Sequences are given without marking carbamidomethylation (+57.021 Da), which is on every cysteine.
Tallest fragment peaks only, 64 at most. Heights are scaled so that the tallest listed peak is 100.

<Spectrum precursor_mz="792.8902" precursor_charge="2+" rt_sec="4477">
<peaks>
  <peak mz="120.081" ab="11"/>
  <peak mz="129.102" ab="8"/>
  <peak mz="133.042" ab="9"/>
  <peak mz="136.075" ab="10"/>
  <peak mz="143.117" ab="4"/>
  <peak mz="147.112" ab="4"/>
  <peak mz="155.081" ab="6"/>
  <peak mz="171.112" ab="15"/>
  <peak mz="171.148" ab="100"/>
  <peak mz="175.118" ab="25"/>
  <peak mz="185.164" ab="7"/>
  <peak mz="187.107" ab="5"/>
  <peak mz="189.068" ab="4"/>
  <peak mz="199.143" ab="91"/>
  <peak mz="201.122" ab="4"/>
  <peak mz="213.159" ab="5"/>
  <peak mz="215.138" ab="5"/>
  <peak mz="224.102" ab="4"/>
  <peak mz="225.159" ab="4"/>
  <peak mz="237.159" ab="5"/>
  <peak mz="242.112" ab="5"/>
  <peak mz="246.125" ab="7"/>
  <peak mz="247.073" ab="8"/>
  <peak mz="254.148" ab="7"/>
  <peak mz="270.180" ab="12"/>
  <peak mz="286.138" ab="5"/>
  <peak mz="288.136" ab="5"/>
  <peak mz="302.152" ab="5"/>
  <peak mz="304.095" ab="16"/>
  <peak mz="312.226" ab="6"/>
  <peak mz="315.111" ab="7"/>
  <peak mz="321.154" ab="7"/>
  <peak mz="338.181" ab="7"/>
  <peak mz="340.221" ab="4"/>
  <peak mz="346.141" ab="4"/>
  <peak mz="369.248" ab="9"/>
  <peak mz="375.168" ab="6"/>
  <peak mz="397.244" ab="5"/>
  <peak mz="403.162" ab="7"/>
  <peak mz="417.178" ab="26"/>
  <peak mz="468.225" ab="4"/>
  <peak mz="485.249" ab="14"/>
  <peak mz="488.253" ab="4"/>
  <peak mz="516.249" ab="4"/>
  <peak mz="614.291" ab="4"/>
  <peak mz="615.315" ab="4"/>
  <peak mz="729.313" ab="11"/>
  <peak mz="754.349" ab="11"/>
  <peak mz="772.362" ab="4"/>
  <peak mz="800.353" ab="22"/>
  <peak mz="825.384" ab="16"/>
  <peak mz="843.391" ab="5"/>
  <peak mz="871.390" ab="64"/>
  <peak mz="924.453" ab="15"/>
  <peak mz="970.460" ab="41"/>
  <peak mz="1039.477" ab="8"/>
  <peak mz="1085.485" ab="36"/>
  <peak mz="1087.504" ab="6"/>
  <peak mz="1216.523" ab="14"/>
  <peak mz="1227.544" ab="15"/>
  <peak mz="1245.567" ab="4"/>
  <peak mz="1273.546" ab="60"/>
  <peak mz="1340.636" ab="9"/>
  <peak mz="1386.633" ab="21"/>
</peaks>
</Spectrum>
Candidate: VVIGMDVAAS[Formyl]EFYR
Confidence: highly likely, 90%
Modified residues: formylation on S10 | Matched intensity: 77% | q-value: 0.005 | Observed mass: 1583.766 Da | Order not fixed by the main ion series: none
Explained peaks: 175.118 is y1; 338.181 is y2; 485.249 is y3; 614.291 is y4; 729.313 is y5; 800.353 is y6; 871.390 is y7; 970.460 is y8; 1085.485 is y9; 1216.523 is y10; 1273.546 is y11; 1386.633 is y12; 199.143 is b2; 312.226 is b3; 369.248 is b4; 615.315 is b6; 321.154 is y2-NH3; 468.225 is y3-NH3; 171.148 is a2; 143.117 is internal-IG-CO; 171.112 is internal-IG; 185.164 is internal-VI-CO; 189.068 is internal-GM; 213.159 is internal-VI; 247.073 is internal-MD; 270.180 is internal-VIG; 286.138 is internal-DVA; 302.152 is internal-IGM; 304.095 is internal-GMD; 346.141 is internal-MDV; 403.162 is internal-GMDV; 417.178 is internal-IGMD; 120.081 is imm. F; 136.075 is imm. Y

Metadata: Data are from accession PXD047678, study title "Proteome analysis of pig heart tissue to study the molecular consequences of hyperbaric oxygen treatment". Sample source (organism): Sus scrofa domesticus. Experimental condition: material: heart tissue (left ventricle); treatment: control (normobaric ventilation); extract: Triton X-100 insoluble pellet (myofilaments). Proteolysis: trypsin. Note that the data were acquired on Q Exactive with HCD fragmentation.